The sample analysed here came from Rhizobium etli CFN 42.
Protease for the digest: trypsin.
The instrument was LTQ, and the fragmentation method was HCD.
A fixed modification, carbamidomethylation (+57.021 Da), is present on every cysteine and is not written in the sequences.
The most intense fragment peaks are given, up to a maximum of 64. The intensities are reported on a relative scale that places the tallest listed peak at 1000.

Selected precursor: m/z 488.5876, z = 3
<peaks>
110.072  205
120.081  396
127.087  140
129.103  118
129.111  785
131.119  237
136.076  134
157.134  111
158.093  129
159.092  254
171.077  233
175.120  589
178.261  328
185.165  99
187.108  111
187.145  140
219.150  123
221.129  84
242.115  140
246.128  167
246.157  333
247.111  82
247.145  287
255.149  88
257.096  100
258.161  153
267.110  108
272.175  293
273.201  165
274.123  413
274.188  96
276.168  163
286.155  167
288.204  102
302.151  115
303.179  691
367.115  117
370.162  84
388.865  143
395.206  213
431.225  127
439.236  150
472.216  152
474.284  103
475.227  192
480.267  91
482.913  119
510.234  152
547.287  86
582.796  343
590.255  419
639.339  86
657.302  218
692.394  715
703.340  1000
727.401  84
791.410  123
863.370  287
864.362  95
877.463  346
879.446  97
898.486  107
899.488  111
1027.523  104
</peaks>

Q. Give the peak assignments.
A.
m/z 175.120: y1
m/z 395.206: y3
m/z 510.234: y4
m/z 657.302: y5
m/z 898.486: y7
m/z 1027.523: y8
m/z 582.796: y9++
m/z 388.865: y9+++
m/z 639.339: y10++
m/z 158.093: y1-NH3
m/z 272.175: a2
m/z 482.913: precursor-NH3+++
m/z 110.072: immonium H
m/z 120.081: immonium F
m/z 136.076: immonium Y
m/z 159.092: immonium W
m/z 899.488: y7 M+1

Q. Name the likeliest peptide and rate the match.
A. WIHEIKFDGYR
Probability: 0.99